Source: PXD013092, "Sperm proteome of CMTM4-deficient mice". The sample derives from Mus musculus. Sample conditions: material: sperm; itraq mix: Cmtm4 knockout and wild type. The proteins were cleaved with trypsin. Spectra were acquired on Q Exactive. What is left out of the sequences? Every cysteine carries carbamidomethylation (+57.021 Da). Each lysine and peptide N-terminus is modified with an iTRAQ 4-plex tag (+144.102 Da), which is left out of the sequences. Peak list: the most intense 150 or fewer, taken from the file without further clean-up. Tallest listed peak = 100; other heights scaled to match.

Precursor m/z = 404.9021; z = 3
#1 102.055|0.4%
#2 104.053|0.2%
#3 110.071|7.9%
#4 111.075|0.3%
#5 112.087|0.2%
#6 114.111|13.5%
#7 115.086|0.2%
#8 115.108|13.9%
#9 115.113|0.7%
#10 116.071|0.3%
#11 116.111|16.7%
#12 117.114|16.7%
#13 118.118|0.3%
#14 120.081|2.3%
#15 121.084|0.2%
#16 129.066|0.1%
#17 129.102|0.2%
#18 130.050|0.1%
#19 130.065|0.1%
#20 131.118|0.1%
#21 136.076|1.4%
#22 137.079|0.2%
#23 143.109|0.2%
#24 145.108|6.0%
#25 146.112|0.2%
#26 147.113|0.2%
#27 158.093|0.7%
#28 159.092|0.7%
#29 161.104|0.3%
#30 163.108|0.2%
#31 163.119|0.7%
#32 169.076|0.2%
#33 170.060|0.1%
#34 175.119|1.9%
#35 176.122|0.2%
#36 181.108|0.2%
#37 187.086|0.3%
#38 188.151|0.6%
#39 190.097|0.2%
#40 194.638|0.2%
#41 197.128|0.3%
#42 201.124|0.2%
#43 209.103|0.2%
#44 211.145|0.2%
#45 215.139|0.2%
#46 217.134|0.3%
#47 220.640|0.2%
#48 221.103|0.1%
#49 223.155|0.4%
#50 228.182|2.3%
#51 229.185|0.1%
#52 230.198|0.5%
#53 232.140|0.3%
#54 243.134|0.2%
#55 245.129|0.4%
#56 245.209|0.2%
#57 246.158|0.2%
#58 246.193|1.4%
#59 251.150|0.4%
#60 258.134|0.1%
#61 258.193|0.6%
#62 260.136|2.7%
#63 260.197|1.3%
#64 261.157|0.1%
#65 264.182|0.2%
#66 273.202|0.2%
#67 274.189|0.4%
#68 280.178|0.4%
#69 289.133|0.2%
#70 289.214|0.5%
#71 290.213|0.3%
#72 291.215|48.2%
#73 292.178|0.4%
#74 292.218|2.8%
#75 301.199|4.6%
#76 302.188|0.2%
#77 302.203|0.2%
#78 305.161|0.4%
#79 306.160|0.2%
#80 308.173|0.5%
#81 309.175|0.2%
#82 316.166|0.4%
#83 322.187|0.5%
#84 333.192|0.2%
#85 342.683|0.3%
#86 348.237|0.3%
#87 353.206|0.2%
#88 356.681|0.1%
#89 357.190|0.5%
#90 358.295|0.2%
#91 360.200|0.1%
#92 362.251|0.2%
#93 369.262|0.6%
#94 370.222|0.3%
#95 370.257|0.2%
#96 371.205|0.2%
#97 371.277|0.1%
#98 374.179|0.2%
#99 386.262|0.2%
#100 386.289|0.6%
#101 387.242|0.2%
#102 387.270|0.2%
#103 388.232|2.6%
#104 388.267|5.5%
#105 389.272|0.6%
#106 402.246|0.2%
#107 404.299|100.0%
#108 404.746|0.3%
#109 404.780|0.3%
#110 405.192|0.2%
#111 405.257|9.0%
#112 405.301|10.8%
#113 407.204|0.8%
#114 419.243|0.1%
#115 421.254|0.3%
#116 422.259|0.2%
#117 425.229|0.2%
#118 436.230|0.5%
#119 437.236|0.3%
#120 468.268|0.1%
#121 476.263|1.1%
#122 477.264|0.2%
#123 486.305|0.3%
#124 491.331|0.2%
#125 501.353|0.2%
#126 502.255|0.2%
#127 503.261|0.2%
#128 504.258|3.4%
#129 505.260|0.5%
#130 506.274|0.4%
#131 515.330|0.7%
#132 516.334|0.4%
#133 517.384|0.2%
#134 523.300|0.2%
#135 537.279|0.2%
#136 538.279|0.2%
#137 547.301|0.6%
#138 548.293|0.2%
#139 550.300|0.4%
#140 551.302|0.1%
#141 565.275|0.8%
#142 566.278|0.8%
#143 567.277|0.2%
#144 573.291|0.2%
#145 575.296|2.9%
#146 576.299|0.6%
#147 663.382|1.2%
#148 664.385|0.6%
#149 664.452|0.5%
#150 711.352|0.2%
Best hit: DPFAHLPK, fairly high
Modifications: only the fixed ones
Precursor mass error: -5.1 ppm
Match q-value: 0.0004
Organism: Mus musculus
Measured neutral mass: 1211.684 Da
Order not fixed by the main ion series: none
Annotation: {"291.215": "y1", "388.267": "y2", "194.638": "y2++", "501.353": "y3", "260.136": "b1", "357.190": "b2", "504.258": "b3", "575.296": "b4", "356.681": "b5++", "273.202": "y1-H2O", "274.189": "y1-NH3", "370.257": "y2-H2O", "232.140": "a1", "476.263": "a3", "547.301": "a4", "181.108": "internal AH-CO", "209.103": "internal AH", "211.145": "internal LP", "217.134": "internal PF-CO", "223.155": "internal HL-CO", "245.129": "internal PF", "251.150": "internal HL", "316.166": "internal PFA", "322.187": "internal AHL", "419.243": "internal AHLP", "110.071": "Imm-H", "120.081": "Imm-F", "145.108": "intact tag", "114.111": "reporter", "115.108": "reporter", "115.113": "reporter", "116.111": "reporter", "117.114": "reporter", "111.075": "Imm-H iso1", "118.118": "reporter iso1", "121.084": "Imm-F iso1", "146.112": "intact tag iso1", "292.218": "y1 iso1", "389.272": "y2 iso1", "477.264": "a3 iso1", "505.260": "b3 iso1", "576.299": "b4 iso1"}